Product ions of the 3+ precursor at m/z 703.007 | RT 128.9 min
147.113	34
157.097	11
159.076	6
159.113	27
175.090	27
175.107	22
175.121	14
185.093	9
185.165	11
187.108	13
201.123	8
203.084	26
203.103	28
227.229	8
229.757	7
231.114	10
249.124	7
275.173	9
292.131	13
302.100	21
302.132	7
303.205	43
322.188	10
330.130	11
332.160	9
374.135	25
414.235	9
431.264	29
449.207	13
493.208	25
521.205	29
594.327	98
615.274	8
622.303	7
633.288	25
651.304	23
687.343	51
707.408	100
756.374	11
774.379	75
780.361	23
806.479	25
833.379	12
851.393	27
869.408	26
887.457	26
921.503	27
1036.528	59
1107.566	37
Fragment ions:
147.113 → y1
157.097 → int GV
175.090 → int AM-CO
175.107 → a2
185.093 → b2-H2O
203.084 → int AM
203.103 → b2
231.114 → int TF-H2O
249.124 → int TF
292.131 → int YQ
302.100 → int ADD
303.205 → y3
330.130 → int DDV
332.160 → b3-H2O
414.235 → y4-NH3
431.264 → y4
449.207 → int FTEA
594.327 → y5
633.288 → b6-H2O
651.304 → b6
707.408 → y6
780.361 → b7-H2O
806.479 → y7
851.393 → b8-H2O
869.408 → b8
921.503 → y8
1036.528 → y9
1107.566 → y10
Assignment: TTFTEAFAMADDVLYQGVK - near certain, 99%
PTMs: none
Chemical formula: C95H143N21O31S
Intensity explained: 67%
Bond coverage: 12 of 18
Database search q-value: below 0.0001
Protein: Cell division protein FtsZ (ftsZ, A1BAK7)
Residues: 182-200
Residues the ladder does not order: F3-A6, F7-A8, G17-V18

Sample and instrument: Organism of origin: Paracoccus denitrificans PD1222. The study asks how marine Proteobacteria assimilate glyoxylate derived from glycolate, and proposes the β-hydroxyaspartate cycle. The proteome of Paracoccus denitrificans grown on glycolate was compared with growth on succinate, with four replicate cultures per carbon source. The sample: strain: PD1222; material: cells; time: mid-exponential phase; extract: SDS lysate, tryptic peptides (SP3). Proteins were digested with trypsin. What were the spectra measured on? Q Exactive.